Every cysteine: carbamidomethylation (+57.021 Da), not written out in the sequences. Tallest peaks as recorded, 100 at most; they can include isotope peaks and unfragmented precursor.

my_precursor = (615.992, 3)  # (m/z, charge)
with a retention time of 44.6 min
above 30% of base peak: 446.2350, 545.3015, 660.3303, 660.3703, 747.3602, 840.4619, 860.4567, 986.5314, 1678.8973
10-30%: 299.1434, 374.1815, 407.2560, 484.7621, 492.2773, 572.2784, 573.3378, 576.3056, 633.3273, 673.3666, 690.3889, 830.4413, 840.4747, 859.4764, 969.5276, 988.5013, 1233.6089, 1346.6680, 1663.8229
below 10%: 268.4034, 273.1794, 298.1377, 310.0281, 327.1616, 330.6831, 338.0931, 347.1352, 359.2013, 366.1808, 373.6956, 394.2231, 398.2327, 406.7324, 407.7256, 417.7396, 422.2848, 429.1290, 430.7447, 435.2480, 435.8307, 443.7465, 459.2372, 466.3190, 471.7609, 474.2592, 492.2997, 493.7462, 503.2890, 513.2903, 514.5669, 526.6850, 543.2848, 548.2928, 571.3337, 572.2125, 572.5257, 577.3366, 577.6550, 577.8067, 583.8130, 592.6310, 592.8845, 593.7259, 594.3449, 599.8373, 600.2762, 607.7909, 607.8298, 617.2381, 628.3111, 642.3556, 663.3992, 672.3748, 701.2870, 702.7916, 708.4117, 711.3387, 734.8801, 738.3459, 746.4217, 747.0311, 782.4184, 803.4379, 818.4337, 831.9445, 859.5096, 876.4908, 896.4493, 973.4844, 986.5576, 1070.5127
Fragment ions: 359.2013 (y3 +SPR), 446.2350 (y4 +S), 545.3015 (y5 +V), 660.3303 (y6 +D), 747.3602 (y7 +S), 374.1815 (y7++), 988.5013 (y9 +QL), 573.3378 (b6), 660.3703 (b7 +S), 986.5314 (b10 +PTQ), 628.3111 (y12-H2O++), 830.4413 (y16-H2O++), 642.3556 (b7-H2O), 840.4619 (b9-H2O), 492.2773 (int. PPPIS)
Match: APPPPISPTQLSDVSSPR
Confidence in the match: confident, 99%
Modified residues: none
Elemental formula: C81H132N22O27
Calculated mass: 1844.9632 Da
Matched intensity: 39%
Bonds covered: 9 of 17
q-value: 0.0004
Measured neutral mass: 1844.954 Da
Order taken from the database: A1-I6, P8-T9, S16-R18

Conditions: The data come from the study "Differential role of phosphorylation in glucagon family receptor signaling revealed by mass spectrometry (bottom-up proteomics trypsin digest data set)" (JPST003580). Sample: Homo sapiens. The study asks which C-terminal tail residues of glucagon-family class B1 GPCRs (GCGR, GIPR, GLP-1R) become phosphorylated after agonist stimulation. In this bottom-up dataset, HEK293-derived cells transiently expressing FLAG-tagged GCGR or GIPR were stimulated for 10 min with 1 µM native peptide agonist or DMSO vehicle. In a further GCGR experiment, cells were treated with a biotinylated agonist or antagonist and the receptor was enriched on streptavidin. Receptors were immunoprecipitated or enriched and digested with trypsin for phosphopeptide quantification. Sample details: strain: FreeStyle 293-F; material: cells; treatment: vehicle (DMSO); time: 10 min. Peptides were generated by digestion with trypsin.